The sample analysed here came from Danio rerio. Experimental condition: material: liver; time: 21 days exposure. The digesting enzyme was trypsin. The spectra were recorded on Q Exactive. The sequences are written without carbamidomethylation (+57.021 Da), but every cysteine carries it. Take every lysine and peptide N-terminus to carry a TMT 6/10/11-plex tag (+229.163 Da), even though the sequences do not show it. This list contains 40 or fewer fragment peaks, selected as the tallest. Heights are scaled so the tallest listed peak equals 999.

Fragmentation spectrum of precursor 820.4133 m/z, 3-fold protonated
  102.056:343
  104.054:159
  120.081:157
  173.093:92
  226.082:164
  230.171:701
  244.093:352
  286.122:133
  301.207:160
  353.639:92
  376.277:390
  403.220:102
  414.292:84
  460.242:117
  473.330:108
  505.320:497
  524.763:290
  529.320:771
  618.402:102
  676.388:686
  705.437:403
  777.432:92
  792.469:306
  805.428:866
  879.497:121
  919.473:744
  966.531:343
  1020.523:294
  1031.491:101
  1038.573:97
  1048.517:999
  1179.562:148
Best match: ALDFENEMATAASSSSLEK
Est. probability: 99%
Formula: C99[13C]8H173N23[15N]2O38S | Bond coverage: 15 of 18 | Precursor neutral mass: 2458.218 Da | Peptide ends: one end was not made by the enzyme
Peak labels: 376.277 y1; 505.320 y2; 618.402 y3; 705.437 y4; 792.469 y5; 879.497 y6; 966.531 y7; 301.207 b1; 414.292 b2; 529.320 b3; 676.388 b4; 805.428 b5; 919.473 b6; 1048.517 b7; 1179.562 b8; 1031.491 b7-NH3; 777.432 a5; 1020.523 a7; 173.093 internal AT; 226.082 internal EN-H2O; 244.093 internal EN; 102.056 imm. E; 104.054 imm. M; 120.081 imm. F; 230.171 intact tag